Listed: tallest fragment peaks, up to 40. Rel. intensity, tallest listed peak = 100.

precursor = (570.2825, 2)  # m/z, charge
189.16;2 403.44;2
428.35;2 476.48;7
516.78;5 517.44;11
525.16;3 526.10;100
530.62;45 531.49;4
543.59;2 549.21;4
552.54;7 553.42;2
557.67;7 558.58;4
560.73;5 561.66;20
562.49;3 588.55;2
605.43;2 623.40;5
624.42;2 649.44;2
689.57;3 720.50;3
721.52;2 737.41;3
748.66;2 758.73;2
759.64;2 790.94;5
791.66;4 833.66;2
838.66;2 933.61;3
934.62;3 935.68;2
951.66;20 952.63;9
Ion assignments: 951.66 b9, 561.66 parent-H2O 2+, 517.44 y5, 952.63 b9 iso1, 623.40 b6, 737.41 b7, 720.50 b7-NH3, 934.62 b9-NH3, 689.57 y7, 933.61 b9-H2O, 403.44 y4, 605.43 b6-H2O, 588.55 y6, 624.42 b6 iso1, 935.68 b9-NH3 iso1
Peptide: YESATANTLVA, 0.99
Mods: none | Calculated mass: 1138.5506 Da | Matched intensity: 29% | Cleavages seen: 5 of 10 | From protein: Small ribosomal subunit protein uS15 N-terminal domain-containing protein (SELMODRAFT_171673, D8REI3) | Location: 141-151 | Measured neutral mass: 1138.550 Da

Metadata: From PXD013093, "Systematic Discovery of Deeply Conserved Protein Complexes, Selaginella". Material from Selaginella moellendorffii was analysed. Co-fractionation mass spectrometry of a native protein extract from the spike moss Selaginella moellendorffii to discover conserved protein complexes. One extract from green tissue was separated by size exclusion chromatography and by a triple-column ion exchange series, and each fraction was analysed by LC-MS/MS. The digesting enzyme was trypsin. Data were collected on Orbitrap Fusion Lumos. Low-resolution MS/MS; allow 0.5 m/z on fragment masses.